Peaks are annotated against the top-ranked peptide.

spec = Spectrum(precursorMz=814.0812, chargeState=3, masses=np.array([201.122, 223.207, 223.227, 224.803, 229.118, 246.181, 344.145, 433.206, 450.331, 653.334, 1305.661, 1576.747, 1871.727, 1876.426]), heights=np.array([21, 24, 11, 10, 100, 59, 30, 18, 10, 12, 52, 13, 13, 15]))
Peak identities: 246.181 y2 | 1305.661 y11 | 653.334 y11++ | 229.118 b2 | 201.122 a2 | 344.145 internal-DVE | 433.206 internal-EVFG
Candidate: IDVEVFGIDFPTNIFKDEDVK
Certainty: tentative

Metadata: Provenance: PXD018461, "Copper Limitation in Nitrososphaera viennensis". Sample origin: Nitrososphaera viennensis EN76. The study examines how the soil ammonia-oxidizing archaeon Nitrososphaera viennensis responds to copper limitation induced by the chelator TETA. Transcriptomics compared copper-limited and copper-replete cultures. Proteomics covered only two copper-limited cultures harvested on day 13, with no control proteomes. Experimental condition: strain: EN76; material: cells; treatment: copper limitation (TETA chelator); time: 13 days; extract: TRIzol protein extract. Peptides were produced with trypsin as the protease. Source instrument: Q Exactive Plus. Multiply charged fragments may be listed at their singly charged m/z, since the data were charge-deconvoluted.